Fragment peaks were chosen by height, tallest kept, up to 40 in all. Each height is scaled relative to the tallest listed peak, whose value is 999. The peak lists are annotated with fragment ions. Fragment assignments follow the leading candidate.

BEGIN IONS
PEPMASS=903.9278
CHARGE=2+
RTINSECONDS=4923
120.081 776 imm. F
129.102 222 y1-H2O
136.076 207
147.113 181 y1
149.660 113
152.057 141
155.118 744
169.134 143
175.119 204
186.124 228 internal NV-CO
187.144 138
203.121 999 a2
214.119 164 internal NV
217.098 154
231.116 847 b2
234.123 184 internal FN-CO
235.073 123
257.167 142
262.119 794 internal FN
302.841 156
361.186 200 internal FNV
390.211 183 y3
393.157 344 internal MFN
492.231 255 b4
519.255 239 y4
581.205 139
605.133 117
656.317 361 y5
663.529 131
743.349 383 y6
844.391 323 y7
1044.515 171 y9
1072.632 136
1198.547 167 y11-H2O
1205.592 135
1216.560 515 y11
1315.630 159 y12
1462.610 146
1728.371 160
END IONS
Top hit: VMFNVGDTVTSHEGWK
How sure: high
Precursor mass error: +0.2 ppm; Matched intensity: 70%; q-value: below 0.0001; Source protein: RNA polymerase-associated protein RapA (rapA, B4F2H6); Protein positions: 53-68; Protein's organism: Proteus mirabilis; Neutral mass: 1805.841 Da; Order not shown by the fragments: V1-M2, F3-N4, G6-D7, T8-V9, G14-W15

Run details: The study's record names Candida albicans and Proteus mirabilis HI4320. Cleavage enzyme: trypsin. Spectra from Q Exactive HF.